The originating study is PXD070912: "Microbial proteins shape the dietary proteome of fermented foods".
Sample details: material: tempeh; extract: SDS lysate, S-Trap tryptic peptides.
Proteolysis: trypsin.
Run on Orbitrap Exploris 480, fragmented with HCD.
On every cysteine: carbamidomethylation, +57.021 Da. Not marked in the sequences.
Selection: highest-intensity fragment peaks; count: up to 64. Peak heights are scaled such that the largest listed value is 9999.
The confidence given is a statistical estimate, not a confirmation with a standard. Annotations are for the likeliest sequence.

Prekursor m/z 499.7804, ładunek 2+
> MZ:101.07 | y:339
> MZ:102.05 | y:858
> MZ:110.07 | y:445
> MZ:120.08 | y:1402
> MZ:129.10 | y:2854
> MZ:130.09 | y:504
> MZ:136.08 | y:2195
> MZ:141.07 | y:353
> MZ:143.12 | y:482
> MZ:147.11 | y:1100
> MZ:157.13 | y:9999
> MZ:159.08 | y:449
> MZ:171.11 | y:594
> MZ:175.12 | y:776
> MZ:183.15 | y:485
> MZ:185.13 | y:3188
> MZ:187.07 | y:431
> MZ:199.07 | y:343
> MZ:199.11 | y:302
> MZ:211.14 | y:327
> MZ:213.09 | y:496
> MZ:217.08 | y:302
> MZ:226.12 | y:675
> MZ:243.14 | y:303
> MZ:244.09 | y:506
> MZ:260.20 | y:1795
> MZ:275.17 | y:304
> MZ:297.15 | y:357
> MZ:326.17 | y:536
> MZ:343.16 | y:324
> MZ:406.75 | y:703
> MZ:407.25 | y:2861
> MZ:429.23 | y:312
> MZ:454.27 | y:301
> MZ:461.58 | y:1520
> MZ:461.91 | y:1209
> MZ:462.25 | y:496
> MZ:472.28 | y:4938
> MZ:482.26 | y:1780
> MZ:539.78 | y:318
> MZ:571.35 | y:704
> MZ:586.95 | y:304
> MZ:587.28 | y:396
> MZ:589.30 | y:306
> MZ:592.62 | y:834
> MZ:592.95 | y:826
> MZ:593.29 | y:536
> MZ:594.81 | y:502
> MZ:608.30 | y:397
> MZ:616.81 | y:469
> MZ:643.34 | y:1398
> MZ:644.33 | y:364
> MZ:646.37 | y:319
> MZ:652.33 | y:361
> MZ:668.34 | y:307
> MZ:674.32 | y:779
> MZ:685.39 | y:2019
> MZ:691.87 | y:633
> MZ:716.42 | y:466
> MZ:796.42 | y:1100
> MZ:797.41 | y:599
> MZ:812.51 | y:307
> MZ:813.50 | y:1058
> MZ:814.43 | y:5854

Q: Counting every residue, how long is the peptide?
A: A total of 9 residues.

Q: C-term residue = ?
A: Residue: lysine (K).

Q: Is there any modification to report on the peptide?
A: No, none.

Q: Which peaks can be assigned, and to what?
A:
  147.11 y1 +K
  260.20 y2 +L
  472.28 y4 +PD
  685.39 y6 +NV
  814.43 y7 +E
  185.13 b2 +AI
  129.10 y1-H2O
  130.09 y1-NH3
  454.27 y4-H2O
  796.42 y7-H2O
  157.13 a2
  213.09 int. PD
  243.14 int. IE
  244.09 int. EN
  326.17 int. PDL
  343.16 int. ENV
  102.05 Imm-E

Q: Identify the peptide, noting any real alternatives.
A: AIENVPDLK (secure, 99%)